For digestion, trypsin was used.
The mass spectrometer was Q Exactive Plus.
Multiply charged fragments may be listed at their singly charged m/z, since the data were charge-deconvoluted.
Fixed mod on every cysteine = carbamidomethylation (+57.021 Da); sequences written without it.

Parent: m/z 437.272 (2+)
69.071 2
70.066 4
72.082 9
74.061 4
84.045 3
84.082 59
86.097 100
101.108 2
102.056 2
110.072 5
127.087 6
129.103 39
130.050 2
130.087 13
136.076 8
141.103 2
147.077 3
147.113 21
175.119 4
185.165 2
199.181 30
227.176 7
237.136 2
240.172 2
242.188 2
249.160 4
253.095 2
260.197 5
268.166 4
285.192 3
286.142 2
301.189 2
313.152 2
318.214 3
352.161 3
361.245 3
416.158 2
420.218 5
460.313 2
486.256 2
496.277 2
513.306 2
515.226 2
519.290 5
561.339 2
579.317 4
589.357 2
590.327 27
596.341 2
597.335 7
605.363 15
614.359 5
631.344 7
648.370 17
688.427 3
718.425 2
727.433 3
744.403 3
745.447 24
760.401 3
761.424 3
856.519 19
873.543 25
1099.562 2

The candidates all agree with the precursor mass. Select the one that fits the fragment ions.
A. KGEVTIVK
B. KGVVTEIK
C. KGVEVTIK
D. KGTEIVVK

Candidate C: KGVEVTIK. Ion types: b and y; matched: 5 for A, 8 for B, 11 for C and 4 for D.

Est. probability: 99%
Peak labels:
72.082 immonium V
74.061 immonium T
84.045 immonium E-H2O
84.082 immonium K-NH3
86.097 immonium L/I
101.108 a1
102.056 immonium E
129.103 y1-H2O
130.087 y1-NH3
147.113 y1
242.188 y2-H2O
260.197 y2
268.166 b3-NH3
285.192 b3
286.142 int(GVE)
361.245 y3
460.313 y4
496.277 b5-NH3
513.306 b5
589.357 y5
596.341 b6-H2O
614.359 b6
688.427 y6
727.433 b7
745.447 y7
873.543 prec